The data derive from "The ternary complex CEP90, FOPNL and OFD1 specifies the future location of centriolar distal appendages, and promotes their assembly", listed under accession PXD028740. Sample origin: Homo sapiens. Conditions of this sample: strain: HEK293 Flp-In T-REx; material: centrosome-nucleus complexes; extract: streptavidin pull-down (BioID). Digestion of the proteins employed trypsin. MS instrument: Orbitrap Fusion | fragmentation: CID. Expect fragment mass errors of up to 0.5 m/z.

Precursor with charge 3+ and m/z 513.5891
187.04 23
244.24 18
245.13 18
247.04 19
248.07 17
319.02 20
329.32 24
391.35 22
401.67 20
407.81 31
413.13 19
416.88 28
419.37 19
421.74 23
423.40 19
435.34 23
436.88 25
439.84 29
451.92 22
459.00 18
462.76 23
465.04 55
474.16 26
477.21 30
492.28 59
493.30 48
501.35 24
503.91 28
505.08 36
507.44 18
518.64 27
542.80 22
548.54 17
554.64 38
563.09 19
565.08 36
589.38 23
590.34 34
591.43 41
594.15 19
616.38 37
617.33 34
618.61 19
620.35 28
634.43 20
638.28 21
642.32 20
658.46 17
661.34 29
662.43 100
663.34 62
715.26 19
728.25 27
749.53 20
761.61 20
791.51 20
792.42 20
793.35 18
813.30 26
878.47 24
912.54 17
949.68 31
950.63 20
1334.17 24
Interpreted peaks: 244.24 y2+; 319.02 b3+; 439.84 y8++; 477.21 b5+; 492.28 y4+; 590.34 b6+; 591.43 y5+; 661.34 b7+; 662.43 y6+; 791.51 y7+; 878.47 y8+; 949.68 y9+; 950.63 y9+ iso1
Call: ASC(+57.02)SALASEAVFTPK
Match probability: 0.99
Modifications: carbamidomethylation on C3 | Formula: C66H107N17O23S | Theoretical neutral mass: 1537.7446 Da | Mass error: +0.5 ppm | Backbone bonds with an ion: 9 of 14 | Protein's organism: Homo sapiens | Order not fixed by the main ion series: A1-C3, S4-A5, F12-T13, P14-K15